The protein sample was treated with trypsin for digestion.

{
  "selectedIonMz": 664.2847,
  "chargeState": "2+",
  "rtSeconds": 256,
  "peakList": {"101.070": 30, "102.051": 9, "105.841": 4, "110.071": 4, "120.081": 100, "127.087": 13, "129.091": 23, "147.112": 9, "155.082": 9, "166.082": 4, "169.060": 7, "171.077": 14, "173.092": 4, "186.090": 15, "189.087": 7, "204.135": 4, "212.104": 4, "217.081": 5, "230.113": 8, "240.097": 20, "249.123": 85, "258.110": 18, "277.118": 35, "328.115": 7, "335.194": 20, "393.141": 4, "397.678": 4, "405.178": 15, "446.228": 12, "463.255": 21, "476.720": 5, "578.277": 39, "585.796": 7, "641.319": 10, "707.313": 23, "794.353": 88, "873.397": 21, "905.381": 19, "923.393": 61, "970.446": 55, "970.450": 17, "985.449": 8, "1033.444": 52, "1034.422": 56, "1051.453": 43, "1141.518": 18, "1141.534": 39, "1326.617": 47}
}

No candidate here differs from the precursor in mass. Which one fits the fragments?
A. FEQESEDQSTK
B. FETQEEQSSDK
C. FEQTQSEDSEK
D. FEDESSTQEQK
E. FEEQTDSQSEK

Choice A, FEQESEDQSTK.

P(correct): 0.99
Peak identities:
ion	m/z
y1	147.112
y3	335.194
y4	463.255
y5	578.277
y6	707.313
y7	794.353
y7 2+	397.678
y8	923.393
y9	1051.453
b2	277.118
b3	405.178
y4-NH3	446.228
y8-H2O	905.381
y9-H2O	1033.444
y9-NH3	1034.422
a2	249.123
internal ST-H2O	171.077
internal ST	189.087
internal ES	217.081
internal EQ-CO	230.113
internal EQ-H2O	240.097
internal EQ	258.110
Imm-Q	101.070
Imm-F	120.081